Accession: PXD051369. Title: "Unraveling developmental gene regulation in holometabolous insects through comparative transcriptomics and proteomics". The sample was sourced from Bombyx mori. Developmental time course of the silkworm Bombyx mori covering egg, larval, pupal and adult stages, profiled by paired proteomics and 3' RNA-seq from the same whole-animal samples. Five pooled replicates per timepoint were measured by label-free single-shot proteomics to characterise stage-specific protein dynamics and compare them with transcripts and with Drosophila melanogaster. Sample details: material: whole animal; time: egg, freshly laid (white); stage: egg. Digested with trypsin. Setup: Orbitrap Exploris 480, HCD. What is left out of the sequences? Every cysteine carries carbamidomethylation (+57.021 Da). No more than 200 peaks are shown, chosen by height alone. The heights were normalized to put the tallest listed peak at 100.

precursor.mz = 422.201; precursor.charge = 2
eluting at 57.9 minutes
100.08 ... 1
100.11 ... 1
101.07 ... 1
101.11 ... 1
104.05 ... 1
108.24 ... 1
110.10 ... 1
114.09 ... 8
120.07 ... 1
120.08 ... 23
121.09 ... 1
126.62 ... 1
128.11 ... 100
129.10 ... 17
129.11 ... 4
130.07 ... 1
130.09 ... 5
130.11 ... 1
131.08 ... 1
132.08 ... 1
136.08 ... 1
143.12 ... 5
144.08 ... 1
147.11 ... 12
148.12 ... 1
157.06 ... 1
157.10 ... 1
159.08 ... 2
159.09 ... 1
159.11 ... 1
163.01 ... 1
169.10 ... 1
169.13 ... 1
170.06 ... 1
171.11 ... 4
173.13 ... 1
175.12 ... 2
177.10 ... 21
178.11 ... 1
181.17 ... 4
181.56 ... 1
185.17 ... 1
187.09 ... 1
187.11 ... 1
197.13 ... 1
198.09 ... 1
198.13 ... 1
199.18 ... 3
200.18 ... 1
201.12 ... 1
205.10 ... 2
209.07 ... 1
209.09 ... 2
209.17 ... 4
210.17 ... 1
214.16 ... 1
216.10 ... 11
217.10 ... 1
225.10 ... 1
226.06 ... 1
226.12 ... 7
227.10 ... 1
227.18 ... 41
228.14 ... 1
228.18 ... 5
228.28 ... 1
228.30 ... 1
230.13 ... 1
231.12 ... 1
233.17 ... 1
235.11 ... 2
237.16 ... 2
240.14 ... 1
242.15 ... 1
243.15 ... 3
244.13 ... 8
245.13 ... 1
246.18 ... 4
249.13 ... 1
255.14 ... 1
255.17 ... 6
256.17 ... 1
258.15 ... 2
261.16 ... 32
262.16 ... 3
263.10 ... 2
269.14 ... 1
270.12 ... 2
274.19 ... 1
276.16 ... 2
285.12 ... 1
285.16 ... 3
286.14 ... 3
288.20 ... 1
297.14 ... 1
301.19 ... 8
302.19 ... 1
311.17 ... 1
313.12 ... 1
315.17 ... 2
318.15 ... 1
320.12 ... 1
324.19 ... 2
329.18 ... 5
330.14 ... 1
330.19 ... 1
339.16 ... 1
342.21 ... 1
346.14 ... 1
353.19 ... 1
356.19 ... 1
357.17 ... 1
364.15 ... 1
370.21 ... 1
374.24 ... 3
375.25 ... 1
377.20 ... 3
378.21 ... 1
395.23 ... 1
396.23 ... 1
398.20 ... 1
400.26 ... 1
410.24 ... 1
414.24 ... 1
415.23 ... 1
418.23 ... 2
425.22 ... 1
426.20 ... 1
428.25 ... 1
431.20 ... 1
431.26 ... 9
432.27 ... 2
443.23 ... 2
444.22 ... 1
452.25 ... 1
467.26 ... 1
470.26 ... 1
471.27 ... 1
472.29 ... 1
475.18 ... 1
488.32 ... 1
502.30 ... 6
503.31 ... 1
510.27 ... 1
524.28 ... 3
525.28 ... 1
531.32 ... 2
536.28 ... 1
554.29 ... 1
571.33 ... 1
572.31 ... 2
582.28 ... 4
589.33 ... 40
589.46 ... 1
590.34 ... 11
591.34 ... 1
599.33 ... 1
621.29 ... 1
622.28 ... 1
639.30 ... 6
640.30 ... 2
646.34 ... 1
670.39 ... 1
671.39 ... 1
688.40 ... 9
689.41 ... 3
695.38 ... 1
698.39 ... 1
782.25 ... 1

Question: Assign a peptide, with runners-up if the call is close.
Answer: GFDFTEK (98%)

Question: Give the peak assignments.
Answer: 147.11 y1; 276.16 y2; 377.20 y3; 524.28 y4; 639.30 y5; 205.10 b2; 320.12 b3; 129.10 y1-18; 130.09 y1-17; 258.15 y2-18; 621.29 y5-18; 622.28 y5-17; 187.09 b2-18; 177.10 a2; 101.11 immonium K; 120.08 immonium F; 121.09 immonium F M+1; 148.12 y1 M+1; 178.11 a2 M+1; 378.21 y3 M+1; 525.28 y4 M+1; 640.30 y5 M+1

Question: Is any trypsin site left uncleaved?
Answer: No missed sites.